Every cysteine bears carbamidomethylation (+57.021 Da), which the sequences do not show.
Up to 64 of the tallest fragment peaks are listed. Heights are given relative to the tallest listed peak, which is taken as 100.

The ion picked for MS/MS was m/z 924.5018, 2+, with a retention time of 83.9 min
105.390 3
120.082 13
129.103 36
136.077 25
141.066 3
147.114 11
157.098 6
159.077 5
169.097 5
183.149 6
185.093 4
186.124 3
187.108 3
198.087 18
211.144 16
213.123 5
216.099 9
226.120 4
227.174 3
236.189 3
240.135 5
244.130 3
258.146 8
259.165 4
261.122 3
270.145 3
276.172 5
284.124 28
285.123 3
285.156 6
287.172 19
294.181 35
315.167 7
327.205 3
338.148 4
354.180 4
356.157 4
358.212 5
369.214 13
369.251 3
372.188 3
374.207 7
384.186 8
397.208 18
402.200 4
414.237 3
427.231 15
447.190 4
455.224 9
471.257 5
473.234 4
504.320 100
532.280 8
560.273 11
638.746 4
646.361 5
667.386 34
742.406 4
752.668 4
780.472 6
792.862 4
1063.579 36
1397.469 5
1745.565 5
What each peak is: 147.114 (y1+ +K), 294.181 (y2+ +F), 504.320 (y4+ +PL), 667.386 (y5+ +Y), 780.472 (y6+ +I), 1063.579 (y9+ +PAD), 159.077 (b2+ +AS), 216.099 (b3+ +G), 315.167 (b4+ +V), 402.200 (b5+ +S), 473.234 (b6+ +A), 129.103 (y1-H2O+), 276.172 (y2-H2O+), 141.066 (b2-H2O+), 198.087 (b3-H2O+), 384.186 (b5-H2O+), 455.224 (b6-H2O+), 287.172 (a4+), 374.207 (a5+), 157.098 (internal GV), 169.097 (internal PA), 183.149 (internal PL-CO), 187.108 (internal VS), 211.144 (internal PL), 226.120 (internal SGV-H2O), 240.135 (internal VSA-H2O), 244.130 (internal SGV), 258.146 (internal VSA), 261.122 (internal YP), 284.124 (internal PAD), 285.156 (internal AVN), 358.212 (internal PLF), 372.188 (internal SAVN), 397.208 (internal PADI), 560.273 (internal PADIY), 120.082 (Imm-F), 136.077 (Imm-Y)
Suggested sequence: ASGVSAVNVPADIYPLFK
Estimated probability: 0.99
Modified residues: none; Chemical formula: C86H134N20O25; Bonds covered: 11 of 17; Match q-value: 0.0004; Protein match: FAD:protein FMN transferase (HMPREF9195_02375, A0AA87NNT7); Protein positions: 73-90; Neutral mass: 1846.989 Da

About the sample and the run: Conditions of this sample: organism: Treponema sp. T19; material: cell pellet. Proteins were digested with trypsin. The instrument was Q Exactive.